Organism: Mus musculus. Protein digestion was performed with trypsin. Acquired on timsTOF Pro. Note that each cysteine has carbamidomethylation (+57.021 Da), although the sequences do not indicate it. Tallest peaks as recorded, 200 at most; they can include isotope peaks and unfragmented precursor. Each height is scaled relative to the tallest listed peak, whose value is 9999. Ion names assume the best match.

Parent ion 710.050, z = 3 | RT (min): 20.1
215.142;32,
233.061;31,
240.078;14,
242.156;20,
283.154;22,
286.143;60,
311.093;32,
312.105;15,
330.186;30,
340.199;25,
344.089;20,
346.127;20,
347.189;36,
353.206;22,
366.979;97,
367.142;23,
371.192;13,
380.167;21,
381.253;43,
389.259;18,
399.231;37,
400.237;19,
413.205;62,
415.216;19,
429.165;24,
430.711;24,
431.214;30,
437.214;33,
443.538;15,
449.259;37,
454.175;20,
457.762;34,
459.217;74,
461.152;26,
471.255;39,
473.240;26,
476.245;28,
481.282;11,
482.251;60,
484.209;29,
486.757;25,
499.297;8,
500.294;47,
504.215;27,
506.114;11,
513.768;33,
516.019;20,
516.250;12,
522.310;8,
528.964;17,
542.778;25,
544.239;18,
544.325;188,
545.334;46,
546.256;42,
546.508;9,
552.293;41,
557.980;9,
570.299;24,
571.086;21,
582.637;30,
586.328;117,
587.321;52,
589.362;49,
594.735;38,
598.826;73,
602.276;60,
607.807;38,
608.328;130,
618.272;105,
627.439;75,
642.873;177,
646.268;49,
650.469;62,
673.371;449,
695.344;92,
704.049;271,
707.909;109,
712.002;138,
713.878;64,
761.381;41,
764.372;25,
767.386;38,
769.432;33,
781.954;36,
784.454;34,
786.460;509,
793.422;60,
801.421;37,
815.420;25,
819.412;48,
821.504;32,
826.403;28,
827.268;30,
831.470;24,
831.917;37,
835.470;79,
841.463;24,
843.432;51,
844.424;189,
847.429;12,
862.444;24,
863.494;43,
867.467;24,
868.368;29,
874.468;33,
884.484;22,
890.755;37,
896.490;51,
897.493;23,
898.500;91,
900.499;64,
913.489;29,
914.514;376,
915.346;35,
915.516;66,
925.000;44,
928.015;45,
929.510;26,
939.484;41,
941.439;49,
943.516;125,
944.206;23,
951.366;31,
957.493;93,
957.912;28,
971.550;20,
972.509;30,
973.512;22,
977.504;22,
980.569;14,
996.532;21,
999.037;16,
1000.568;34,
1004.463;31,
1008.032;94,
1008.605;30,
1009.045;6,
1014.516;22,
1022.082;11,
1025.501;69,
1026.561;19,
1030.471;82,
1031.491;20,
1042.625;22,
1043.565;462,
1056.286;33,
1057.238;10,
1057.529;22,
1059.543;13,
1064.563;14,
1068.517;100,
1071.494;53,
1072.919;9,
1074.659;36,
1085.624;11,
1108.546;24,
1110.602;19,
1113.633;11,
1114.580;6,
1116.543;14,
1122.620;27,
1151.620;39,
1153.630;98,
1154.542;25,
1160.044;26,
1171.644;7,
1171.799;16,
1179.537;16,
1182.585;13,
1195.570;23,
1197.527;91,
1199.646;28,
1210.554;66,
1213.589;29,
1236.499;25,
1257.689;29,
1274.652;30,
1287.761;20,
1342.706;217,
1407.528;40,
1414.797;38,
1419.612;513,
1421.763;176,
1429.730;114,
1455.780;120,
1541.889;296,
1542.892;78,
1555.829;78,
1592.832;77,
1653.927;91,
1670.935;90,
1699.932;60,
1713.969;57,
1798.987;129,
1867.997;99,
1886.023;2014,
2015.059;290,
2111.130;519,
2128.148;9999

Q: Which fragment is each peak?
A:
544.325  y4
673.371  y5 +E
786.460  y6 +L
914.514  y7 +Q
457.762  y7^2
1043.565  y8 +E
1171.644  y9 +K
586.328  y9^2
642.873  y10^2 +L
835.470  y13^2 +KQE
1798.987  y14 +E
1886.023  y15 +S
943.516  y15^2
2015.059  y16 +E
1008.032  y16^2
459.217  b4
587.321  b5 +K
844.424  b7 +QE
957.493  b8 +L
1342.706  b11 +KEQ
1455.780  b12 +L
913.489  b15^2 +ELQ
977.504  b16^2 +Q
769.432  y6-17
896.490  y7-18
513.768  y8-17^2
1153.630  y9-18
1867.997  y15-18
999.037  y16-18^2
826.403  b7-18
939.484  b8-18
598.826  b10-18^2
215.142  a2
929.510  a8
704.049  prec-18^3
2128.148  prec
346.127  int ESE
473.240  int SEKQ
499.297  int KQEL
897.493  y7-18 isotope
915.516  y7 isotope

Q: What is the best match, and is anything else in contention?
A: LESEKQELKEQLELQQR (firm, 99%)

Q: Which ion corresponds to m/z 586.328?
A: The peak at m/z 586.328 is assigned to y9^2, which represents the last 9 residues (KEQLELQQR), charge 2+.

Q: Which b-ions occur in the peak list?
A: b4, b5, b7, b8, b11, b12, b15 and b16.